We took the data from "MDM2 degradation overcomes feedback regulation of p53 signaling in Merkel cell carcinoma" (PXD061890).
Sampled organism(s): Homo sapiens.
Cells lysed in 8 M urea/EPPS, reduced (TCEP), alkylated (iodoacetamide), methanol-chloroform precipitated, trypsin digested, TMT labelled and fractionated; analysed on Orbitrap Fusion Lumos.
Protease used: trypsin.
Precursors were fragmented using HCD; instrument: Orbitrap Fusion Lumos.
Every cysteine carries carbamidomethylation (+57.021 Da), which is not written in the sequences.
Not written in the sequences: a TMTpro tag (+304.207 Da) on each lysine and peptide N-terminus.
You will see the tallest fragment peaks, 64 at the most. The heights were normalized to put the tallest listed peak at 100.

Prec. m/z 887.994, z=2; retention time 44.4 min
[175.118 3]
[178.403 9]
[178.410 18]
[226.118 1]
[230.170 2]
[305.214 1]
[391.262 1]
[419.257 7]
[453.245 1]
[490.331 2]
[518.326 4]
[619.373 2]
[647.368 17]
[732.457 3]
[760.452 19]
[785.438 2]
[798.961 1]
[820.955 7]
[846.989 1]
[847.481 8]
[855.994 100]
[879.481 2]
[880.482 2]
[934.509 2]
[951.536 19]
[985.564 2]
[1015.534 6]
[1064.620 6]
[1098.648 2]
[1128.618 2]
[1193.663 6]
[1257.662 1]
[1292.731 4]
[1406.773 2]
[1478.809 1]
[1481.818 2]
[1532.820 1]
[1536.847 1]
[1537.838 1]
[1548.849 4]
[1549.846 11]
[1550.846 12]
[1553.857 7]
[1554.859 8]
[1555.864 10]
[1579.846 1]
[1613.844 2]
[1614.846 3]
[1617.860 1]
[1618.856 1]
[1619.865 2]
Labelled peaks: y1 175.118, y8 1015.534, y9 1128.618, y10 1257.662, b1 419.257, b2 518.326, b3 647.368, b4 760.452, b6 985.564, b7 1098.648, y8-64 951.536, y9-64 1064.620, y10-64 1193.663, y11-64 1292.731, a1 391.262, a2 490.331, a3 619.373, a4 732.457, precursor-64^2 855.994, precursor-17^2 879.481, internal PQLN 453.245, tag ion 305.214
Call: NVEIPQLNQLM[+15.9949]R
Assignment confidence: 0.99
Modified residues: oxidation on M11
Formula: C70[13C]7H132N20[15N]2O23S
Calculated mass: 1773.9732 Da
Matched intensity: 63%
Bond coverage: 7 of 11
Taxon: Homo sapiens
Measured neutral mass: 1773.973 Da